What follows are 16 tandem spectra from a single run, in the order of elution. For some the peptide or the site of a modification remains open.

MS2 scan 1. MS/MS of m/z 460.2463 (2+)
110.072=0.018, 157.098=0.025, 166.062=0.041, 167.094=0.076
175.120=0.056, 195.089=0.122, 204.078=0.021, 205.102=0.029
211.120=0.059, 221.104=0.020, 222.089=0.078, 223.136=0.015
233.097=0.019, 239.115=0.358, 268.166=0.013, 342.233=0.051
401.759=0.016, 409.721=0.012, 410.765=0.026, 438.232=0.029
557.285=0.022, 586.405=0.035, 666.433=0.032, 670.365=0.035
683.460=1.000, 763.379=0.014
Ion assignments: y1 = 175.120 | y5-NH3 = 670.365 | a2 = 205.102 | y4-NH3 = 557.285 | b2 = 233.097 | y6 2+ = 409.721
Hits:
1. TMIENRR | probable, 90%
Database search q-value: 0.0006

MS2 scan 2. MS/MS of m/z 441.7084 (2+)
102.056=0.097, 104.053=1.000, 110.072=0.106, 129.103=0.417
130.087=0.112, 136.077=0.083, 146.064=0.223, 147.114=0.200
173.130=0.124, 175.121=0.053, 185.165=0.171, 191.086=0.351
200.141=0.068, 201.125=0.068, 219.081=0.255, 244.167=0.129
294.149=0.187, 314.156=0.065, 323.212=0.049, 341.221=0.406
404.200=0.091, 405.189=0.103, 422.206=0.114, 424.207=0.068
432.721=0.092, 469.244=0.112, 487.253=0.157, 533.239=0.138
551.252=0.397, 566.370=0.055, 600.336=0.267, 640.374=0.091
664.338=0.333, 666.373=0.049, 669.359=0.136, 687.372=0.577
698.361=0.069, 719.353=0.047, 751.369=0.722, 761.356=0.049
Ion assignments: M immonium = 104.053 | y6 = 751.369 | y6-CH4SO = 687.372 | y1-H2O = 129.103 | y4 = 551.252 | a2 = 191.086 | y5 = 664.338 | y5-CH4SO = 600.336 | b2 = 219.081 | y1 = 147.114 | y2 = 294.149 | y4-CH4SO = 487.253 | y4-H2O = 533.239 | int(SI-CO) = 173.130 | y3 = 422.206 | y1-NH3 = 130.087 | E immonium = 102.056 | y3-H2O = 404.200 | int(SI) = 201.125 | b3-H2O = 314.156
Hits:
1. MSIEQM[+15.9949]K | confident, 99%
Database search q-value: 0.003

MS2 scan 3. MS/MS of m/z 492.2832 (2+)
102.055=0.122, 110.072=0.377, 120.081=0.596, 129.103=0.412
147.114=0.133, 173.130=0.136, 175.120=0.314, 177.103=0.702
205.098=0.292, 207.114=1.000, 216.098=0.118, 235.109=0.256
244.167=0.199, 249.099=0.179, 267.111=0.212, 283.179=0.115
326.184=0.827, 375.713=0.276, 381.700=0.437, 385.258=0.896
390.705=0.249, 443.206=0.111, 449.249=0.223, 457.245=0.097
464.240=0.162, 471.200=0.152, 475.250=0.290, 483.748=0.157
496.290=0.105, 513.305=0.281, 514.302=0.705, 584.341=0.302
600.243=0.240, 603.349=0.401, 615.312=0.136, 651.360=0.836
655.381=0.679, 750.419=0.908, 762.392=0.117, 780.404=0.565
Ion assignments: y7 = 655.381 | y1-H2O = 129.103 | y6 = 584.341 | y5 = 513.305 | y2 = 244.167 | y1 = 147.114 | b3 = 216.098
Hits:
1. AGSLAAPTAPK | probable, 90%
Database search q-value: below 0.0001
Further peaks fit a co-eluting peptide: GFEHEPLR, 2+, precursor 492.75. Ions: y1 = 175.120 | b2 = 205.098 | y3 = 385.258 | b4 = 471.200 | y4 = 514.302 | b5 = 600.243 | y5 = 651.360 | y6 = 780.404

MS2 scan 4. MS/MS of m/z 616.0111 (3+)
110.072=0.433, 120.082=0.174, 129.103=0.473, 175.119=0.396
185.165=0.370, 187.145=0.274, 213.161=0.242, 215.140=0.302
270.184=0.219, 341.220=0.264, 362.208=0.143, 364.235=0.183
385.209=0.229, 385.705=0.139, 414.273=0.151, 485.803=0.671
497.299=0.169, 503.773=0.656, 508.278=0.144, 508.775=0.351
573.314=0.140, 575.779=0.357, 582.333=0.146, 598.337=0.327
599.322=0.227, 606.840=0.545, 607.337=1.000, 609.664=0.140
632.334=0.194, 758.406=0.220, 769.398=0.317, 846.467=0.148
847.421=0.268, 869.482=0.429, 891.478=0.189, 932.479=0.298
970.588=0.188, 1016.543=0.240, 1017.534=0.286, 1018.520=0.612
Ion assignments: y1-H2O = 129.103 | H immonium = 110.072 | y4 = 497.299 | b10 2+ = 582.333 | b10-H2O 2+ = 573.314
Hits:
1. SLREDALKLHADHRGK | possible, 60%

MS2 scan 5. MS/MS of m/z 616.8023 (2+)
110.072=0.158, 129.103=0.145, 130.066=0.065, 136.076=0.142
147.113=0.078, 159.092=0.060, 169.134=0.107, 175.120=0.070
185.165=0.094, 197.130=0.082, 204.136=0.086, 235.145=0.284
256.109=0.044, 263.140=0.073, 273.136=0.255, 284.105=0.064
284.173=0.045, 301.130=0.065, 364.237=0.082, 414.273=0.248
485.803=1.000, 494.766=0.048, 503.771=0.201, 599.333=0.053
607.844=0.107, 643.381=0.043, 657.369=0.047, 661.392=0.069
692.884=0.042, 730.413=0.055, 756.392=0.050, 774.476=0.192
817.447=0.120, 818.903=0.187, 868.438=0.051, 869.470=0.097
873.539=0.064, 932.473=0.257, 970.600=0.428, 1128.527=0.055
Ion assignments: y9 = 932.473 | a2 = 273.136 | y4 = 414.273 | y1-H2O = 129.103 | y8 = 817.447 | y2 = 204.136 | y1 = 147.113 | b2 = 301.130 | b2-NH3 = 284.105 | W immonium = 159.092 | y7 = 730.413 | y6 = 643.381
Hits:
1. NWDSSTQPLGK | confident, 99%
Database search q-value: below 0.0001

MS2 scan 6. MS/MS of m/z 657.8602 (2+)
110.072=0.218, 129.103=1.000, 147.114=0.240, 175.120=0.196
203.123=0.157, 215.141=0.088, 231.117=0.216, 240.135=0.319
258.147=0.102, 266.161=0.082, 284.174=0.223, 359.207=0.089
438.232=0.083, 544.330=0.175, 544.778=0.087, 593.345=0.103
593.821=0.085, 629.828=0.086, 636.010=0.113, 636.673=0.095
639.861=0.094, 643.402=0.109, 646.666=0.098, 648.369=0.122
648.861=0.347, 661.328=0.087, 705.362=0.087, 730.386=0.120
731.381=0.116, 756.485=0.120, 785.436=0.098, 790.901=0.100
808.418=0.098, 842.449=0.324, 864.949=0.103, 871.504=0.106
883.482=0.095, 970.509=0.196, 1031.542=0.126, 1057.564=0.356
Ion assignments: y1-H2O = 129.103 | y9 = 1057.564 | precursor-H2O 2+ = 648.861 | b2-H2O = 240.135 | y1 = 147.114 | y2 = 284.174 | H immonium = 110.072 | y4 = 544.330 | b9 = 1031.542 | y6 = 756.485 | y5 = 643.402 | y7 = 871.504 | y10 2+ = 593.345 | b2 = 258.147 | y2-H2O = 266.161
Hits:
1. EKGEDIVFLHK | confident, 99%
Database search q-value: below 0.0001

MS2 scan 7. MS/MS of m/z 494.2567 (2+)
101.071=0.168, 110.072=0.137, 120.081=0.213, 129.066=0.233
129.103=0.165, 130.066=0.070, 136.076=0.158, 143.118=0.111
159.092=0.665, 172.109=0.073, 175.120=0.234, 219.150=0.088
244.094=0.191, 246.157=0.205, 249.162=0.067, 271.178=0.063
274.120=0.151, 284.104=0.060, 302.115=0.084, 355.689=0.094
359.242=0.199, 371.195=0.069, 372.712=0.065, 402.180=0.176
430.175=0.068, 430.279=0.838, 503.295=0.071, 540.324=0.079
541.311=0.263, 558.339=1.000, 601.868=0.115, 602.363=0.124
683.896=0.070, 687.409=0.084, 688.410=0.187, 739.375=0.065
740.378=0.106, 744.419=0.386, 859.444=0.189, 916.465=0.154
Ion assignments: y5 = 558.339 | y4 = 430.279 | W immonium = 159.092 | y6 = 744.419 | y5-NH3 = 541.311 | y1 = 175.120 | b2 = 129.066 | y2 = 246.157 | y3 = 359.242 | b3 = 244.094 | y7 = 859.444 | a4 = 402.180 | a2 = 101.071 | y8 = 916.465 | int(DW-CO) = 274.120 | int(DW) = 302.115 | b4 = 430.175 | y6 2+ = 372.712
Hits:
1. AGDWQALAR | confident, 99%
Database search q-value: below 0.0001

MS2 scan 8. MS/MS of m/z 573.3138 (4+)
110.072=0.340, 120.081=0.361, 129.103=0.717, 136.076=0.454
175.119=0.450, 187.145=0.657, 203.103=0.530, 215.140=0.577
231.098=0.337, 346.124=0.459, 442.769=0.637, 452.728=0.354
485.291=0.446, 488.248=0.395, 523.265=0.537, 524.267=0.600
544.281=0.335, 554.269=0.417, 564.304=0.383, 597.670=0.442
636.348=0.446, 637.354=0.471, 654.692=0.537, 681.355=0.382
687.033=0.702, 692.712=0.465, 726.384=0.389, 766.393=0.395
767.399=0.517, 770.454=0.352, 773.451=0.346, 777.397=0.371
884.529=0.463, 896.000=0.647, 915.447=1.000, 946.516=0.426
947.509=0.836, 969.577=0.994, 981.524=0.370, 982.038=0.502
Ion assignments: y8 = 969.577 | a2 = 187.145 | y16 2+ = 896.000 | b2 = 215.140 | y18 3+ = 654.692 | y19 3+ = 692.712 | y1 = 175.119 | y8 2+ = 485.291 | y16 3+ = 597.670 | y20 3+ = 726.384 | y18 2+ = 981.524 | y6 = 773.451 | H immonium = 110.072
Hits:
1. ITNGNGGSHVRIDPVDILKER | probable, 90%
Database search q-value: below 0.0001

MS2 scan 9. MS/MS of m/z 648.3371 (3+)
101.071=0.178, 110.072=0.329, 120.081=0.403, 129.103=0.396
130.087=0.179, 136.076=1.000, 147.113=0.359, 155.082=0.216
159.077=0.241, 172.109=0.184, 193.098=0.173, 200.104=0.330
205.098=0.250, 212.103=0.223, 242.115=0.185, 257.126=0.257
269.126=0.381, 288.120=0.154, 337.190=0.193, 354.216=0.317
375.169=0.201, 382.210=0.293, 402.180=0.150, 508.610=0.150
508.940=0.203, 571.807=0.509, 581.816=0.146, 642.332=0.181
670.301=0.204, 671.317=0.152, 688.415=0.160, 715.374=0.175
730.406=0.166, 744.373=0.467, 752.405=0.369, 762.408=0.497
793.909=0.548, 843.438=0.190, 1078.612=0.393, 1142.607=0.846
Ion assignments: Y immonium = 136.076 | y10 = 1142.607 | y10 2+ = 571.807 | y14 2+ = 762.408 | y1-H2O = 129.103 | y10-CH4SO = 1078.612 | int(PNG) = 269.126 | y6 = 752.405 | y1 = 147.113 | b2 = 200.104 | H immonium = 110.072 | int(PNGL) = 382.210 | b3 = 257.126 | int(PN) = 212.103 | int(PG) = 155.082 | b7-H2O = 670.301 | int(YPN) = 375.169 | a2 = 172.109 | precursor-H2O 3+ = 642.332 | y1-NH3 = 130.087 | a1 = 101.071 | y14-CH4SO 2+ = 730.406 | b4-H2O = 402.180
Hits:
1. QAGYPNGLPGVHPM[+15.9949]VYVK | probable, 90%
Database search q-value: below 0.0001

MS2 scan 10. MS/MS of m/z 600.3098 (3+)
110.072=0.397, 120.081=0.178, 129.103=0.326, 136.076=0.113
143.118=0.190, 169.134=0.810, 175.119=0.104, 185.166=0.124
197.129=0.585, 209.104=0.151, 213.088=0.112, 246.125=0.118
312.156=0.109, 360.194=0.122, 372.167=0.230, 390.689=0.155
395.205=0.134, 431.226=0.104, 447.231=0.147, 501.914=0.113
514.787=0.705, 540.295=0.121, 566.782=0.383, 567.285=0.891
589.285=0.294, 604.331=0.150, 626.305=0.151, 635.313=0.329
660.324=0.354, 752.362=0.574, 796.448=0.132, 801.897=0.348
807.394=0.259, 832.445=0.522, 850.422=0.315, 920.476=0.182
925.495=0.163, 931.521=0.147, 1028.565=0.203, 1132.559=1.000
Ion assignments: y10 = 1132.559 | y15 3+ = 567.285 | a2 = 169.134 | b2 = 197.129 | y13 2+ = 752.362 | H immonium = 110.072 | y10 2+ = 566.782 | y6 = 660.324 | y14 2+ = 801.897 | y11 2+ = 635.313 | y15 2+ = 850.422 | y5 = 589.285 | y7 = 807.394 | int(YAH) = 372.167 | y8 = 920.476 | F immonium = 120.081 | int(AH) = 209.104 | y11-H2O 2+ = 626.305 | y3 = 395.205 | int(PVY) = 360.194 | y13 3+ = 501.914 | Y immonium = 136.076 | int(PD) = 213.088 | y1 = 175.119
Hits:
1. VPVYAHPDLFAGHYGR | confident, 99%
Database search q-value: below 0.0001

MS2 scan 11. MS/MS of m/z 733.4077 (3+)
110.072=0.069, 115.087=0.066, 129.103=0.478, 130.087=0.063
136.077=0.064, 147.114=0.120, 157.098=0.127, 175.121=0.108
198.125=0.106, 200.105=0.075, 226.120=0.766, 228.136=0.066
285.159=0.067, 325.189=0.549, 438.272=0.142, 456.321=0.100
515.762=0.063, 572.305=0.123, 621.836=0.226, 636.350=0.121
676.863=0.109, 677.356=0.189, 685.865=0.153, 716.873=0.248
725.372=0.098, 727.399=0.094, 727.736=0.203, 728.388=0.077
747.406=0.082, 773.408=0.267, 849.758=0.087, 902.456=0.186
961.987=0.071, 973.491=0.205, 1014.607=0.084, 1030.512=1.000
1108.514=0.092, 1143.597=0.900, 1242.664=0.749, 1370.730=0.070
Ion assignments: y1-H2O = 129.103 | precursor-NH3 3+ = 727.736 | y1 = 147.114 | y4 = 456.321 | precursor-H2O 3+ = 727.399 | y9 = 1014.607 | b2 = 200.105 | H immonium = 110.072 | Y immonium = 136.077 | y1-NH3 = 130.087
Hits:
1. QAIAHKDYEKTTWGLPVIK | probable, 90%
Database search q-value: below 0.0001

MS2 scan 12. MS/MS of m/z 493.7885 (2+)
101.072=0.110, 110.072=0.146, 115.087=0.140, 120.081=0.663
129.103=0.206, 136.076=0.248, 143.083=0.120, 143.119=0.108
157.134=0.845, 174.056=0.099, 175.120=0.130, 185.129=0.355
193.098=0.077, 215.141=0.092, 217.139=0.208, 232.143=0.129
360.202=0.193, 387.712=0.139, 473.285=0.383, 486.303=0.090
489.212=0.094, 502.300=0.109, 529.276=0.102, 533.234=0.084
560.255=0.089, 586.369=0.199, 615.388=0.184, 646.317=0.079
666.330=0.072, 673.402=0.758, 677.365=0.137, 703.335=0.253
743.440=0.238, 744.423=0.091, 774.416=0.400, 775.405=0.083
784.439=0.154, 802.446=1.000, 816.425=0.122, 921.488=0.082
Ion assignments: y7 = 802.446 | a2 = 157.134 | y6 = 673.402 | y4 = 473.285 | b2 = 185.129 | y5 = 586.369 | y3 = 360.202 | y7-H2O = 784.439 | y1 = 175.120 | y2 = 232.143 | Q immonium = 101.072
Hits:
1. ALESLLQGR | confident, 99%
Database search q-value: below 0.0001

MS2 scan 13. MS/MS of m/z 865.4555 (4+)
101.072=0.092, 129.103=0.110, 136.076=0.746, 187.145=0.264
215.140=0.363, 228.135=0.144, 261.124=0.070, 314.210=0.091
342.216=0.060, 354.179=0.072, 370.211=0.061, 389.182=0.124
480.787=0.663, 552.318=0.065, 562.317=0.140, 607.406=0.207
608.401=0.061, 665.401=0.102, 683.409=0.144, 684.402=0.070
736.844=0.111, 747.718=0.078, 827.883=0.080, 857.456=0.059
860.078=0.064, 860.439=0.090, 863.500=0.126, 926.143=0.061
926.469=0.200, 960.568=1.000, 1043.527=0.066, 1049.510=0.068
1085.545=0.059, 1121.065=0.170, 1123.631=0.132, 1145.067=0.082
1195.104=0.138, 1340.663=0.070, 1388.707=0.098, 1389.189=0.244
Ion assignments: y9 = 960.568 | Y immonium = 136.076 | y9 2+ = 480.787 | b2 = 215.140 | a2 = 187.145 | b7 = 683.409 | int(VQ) = 228.135 | y10 2+ = 562.317 | y10 = 1123.631 | y8 = 863.500 | int(PYQ) = 389.182 | y1-H2O = 129.103 | b7-H2O = 665.401 | y25 2+ = 1388.707 | Q immonium = 101.072 | b3 = 314.210 | y21 2+ = 1145.067 | int(PGAQ) = 354.179 | int(PY) = 261.124 | b6-H2O = 552.318 | int(QAGL) = 370.211 | y25 3+ = 926.143
Hits:
1. TLVQAGLPYQVSYTHPASSATYYPGAQPLHIK | possible, 60%

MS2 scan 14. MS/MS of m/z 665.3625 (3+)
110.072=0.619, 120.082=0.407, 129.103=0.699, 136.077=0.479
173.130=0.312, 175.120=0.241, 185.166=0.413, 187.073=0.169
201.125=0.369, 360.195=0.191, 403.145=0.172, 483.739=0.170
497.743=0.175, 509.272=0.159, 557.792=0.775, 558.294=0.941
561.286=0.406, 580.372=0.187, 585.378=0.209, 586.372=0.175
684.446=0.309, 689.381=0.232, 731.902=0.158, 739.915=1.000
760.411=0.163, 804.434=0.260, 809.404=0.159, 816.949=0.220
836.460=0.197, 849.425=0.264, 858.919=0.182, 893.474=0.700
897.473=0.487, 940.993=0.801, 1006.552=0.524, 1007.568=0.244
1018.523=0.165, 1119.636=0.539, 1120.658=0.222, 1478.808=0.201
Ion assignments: y13 2+ = 739.915 | y17 2+ = 940.993 | y8 = 893.474 | y10 = 1119.636 | y9 = 1006.552 | y16 2+ = 897.473 | Y immonium = 136.077 | F immonium = 120.082 | y5 = 561.286 | b2 = 201.125 | a2 = 173.130 | y14 2+ = 804.434 | y1 = 175.120 | y6 = 689.381 | y13 = 1478.808 | y7 = 836.460 | int(PYV) = 360.195 | int(GE) = 187.073
Hits:
1. ISGEEPYVLLGFKPGMTR | probable, 90%
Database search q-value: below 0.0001

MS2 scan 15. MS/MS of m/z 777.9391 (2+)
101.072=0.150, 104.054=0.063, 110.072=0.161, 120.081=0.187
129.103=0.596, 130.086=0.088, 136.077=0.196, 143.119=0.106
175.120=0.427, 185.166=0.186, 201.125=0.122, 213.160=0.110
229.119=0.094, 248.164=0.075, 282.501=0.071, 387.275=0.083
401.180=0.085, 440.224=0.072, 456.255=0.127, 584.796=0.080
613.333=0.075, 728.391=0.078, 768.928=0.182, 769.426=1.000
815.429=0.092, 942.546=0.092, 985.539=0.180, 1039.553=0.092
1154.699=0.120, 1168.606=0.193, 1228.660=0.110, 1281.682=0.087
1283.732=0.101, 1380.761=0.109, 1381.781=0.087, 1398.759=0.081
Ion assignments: precursor-NH3 2+ = 769.426 | y1 = 175.120 | b10 = 1168.606 | int(LV-CO) = 185.166 | precursor-H2O 2+ = 768.928 | Q immonium = 101.072 | b8 2+ = 456.255 | y10 = 1154.699 | int(LV) = 213.160 | b12 = 1380.761 | y11 = 1283.732 | b9 = 1039.553 | y8 = 942.546 | b11 = 1281.682 | b3 = 401.180 | y3 = 387.275 | y12 = 1398.759 | b10 2+ = 584.796 | b5 = 613.333
Hits:
1. RDELVQAVQELVR | confident, 99%
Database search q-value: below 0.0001

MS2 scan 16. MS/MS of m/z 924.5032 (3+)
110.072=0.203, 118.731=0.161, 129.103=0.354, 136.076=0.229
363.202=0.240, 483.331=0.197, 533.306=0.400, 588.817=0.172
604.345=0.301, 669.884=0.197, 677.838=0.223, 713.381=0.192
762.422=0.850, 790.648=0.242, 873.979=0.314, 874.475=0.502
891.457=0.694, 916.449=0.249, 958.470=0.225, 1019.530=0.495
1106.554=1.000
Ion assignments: y11 = 1106.554 | y8 = 762.422 | y9 = 891.457 | y10 = 1019.530 | y5 = 533.306 | y6 = 604.345 | y3 = 363.202 | y19-NH3 2+ = 958.470 | b5 = 483.331
Hits:
1. GKIIAWGLTPTLTAELSQESAAGLTSR | probable, 90%
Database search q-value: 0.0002

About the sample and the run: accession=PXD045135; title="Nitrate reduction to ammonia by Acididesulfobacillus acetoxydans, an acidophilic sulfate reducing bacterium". The specimen is from Acididesulfobacillus acetoxydans. Sample details: strain: DSM 29876; material: cells; medium: anoxic basal medium with glycerol and yeast extract; time: mid-exponential phase; treatment: nitrate as electron acceptor (20 mM nitrate). Digested with trypsin. Precursors were fragmented using HCD; instrument: Orbitrap Exploris 480.